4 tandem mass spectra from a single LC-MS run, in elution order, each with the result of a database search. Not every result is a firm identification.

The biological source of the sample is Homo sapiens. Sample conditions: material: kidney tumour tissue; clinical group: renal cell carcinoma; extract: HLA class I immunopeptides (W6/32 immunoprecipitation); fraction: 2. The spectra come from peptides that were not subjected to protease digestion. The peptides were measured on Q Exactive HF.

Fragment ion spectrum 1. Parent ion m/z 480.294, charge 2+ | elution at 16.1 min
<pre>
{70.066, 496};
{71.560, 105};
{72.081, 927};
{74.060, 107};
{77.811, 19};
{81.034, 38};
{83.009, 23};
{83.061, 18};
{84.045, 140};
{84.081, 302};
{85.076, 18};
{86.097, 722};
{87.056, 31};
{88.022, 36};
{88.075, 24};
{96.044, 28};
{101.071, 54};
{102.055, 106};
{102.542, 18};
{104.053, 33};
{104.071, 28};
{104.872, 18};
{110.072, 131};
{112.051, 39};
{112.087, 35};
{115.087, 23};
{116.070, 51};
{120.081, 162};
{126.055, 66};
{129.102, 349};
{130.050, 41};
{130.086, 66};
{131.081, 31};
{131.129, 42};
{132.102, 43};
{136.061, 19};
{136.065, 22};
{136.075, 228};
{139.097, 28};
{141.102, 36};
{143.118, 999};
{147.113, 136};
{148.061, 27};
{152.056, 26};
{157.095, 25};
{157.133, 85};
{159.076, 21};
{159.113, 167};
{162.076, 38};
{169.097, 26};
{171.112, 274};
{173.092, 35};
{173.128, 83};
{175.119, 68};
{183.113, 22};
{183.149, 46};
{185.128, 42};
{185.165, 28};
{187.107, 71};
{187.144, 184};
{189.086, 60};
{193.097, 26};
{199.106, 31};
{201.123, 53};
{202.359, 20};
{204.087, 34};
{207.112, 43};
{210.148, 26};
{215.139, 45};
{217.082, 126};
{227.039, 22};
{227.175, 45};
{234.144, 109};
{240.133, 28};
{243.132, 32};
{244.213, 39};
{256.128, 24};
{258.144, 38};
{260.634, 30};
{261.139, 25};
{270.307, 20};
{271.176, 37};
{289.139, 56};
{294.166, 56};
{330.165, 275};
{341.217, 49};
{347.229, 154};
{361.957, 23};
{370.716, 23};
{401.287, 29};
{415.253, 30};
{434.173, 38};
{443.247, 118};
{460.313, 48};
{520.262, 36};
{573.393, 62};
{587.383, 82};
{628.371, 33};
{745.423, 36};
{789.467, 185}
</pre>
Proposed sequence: AVSELILSK, probability 0.95
Fragment ions: a2 = 143.12, V immonium = 72.08, L/I immonium = 86.10, y1-H2O = 129.10, K-NH3 immonium = 84.08, internal-SEL = 330.17, b2 = 171.11, y7 = 789.47, internal-VS-CO = 159.11, y3 = 347.23, E-H2O immonium = 84.05, y1 = 147.11, internal-SE = 217.08, internal-SELI = 443.25, y2 = 234.14, E immonium = 102.06, internal-LS-CO = 173.13, internal-VS = 187.11, y1-NH3 = 130.09, y5 = 573.39, internal-SE-CO = 189.09, internal-LS = 201.12, y4 = 460.31, internal-LI = 227.18, internal-EL-CO = 215.14, b3 = 258.14, internal-EL = 243.13, b3-H2O = 240.13, internal-VS-H2O = 169.10, internal-LS-H2O = 183.11

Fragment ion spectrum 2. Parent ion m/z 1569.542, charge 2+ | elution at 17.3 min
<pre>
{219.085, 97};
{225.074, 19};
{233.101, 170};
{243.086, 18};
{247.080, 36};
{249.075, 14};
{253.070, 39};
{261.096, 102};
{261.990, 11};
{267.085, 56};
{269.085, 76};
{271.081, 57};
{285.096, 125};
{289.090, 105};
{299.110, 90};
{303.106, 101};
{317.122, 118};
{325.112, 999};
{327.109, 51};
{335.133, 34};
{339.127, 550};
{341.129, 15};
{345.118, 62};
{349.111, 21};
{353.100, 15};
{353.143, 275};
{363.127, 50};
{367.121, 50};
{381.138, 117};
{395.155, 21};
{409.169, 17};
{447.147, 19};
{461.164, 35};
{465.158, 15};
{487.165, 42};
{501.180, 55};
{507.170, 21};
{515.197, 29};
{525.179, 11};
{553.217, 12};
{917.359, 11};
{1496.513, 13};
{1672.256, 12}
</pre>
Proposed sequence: unidentified

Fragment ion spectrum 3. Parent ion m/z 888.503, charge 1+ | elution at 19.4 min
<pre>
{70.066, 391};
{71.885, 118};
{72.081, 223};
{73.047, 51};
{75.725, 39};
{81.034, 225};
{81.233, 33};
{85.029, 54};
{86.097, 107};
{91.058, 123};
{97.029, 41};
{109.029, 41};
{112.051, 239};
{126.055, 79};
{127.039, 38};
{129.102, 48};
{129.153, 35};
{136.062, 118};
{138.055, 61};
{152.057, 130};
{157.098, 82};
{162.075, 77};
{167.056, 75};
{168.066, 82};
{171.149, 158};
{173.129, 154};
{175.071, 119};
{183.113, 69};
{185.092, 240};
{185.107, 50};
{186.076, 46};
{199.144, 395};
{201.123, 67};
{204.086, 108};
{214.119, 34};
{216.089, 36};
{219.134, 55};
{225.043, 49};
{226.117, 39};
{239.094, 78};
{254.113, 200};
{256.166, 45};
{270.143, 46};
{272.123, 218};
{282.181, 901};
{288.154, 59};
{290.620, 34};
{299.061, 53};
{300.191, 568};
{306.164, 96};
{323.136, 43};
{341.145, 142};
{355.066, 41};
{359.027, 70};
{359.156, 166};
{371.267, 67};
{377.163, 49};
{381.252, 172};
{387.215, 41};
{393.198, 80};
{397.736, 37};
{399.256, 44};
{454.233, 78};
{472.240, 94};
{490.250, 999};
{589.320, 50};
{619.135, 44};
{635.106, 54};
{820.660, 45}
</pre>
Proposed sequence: VVTVPSSSL, probability 0.98
Fragment ions: y5 = 490.25, b3 = 300.19, b2 = 199.14, P immonium = 70.07, V immonium = 72.08, internal-PSS = 272.12, internal-PSS-H2O = 254.11, b4-H2O = 381.25, internal-PSSS = 359.16, a2 = 171.15, L/I immonium = 86.10, y3 = 306.16, y5-H2O = 472.24, y4 = 393.20, a4 = 371.27, y2-H2O = 201.12, y3-H2O = 288.15, y2 = 219.13, y6 = 589.32, b4 = 399.26

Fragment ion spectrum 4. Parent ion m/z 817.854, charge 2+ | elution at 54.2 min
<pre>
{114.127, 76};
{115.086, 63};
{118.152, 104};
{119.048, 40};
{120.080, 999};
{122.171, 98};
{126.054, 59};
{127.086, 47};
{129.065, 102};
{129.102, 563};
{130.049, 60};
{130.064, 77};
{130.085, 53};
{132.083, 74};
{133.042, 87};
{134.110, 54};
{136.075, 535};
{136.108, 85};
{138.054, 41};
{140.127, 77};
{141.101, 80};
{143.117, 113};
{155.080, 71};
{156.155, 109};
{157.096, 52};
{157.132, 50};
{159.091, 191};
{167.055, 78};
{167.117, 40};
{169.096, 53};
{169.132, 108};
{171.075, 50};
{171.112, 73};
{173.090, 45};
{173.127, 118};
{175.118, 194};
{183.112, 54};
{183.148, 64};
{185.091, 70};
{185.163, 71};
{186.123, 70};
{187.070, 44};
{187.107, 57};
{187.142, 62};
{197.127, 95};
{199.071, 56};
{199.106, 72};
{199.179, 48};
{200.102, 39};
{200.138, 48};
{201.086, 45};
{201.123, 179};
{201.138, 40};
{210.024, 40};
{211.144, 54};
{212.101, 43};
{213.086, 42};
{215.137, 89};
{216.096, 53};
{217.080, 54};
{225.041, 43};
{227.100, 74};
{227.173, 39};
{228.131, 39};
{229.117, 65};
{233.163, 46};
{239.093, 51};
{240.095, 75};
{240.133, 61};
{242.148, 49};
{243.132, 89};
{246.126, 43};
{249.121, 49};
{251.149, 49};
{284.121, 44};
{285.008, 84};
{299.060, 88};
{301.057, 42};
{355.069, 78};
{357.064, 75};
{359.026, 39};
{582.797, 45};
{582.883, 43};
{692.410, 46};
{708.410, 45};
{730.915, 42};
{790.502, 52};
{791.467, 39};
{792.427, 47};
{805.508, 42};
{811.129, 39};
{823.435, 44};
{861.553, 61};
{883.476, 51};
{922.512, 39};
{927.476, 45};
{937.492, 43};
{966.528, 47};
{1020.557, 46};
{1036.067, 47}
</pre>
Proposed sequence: not identified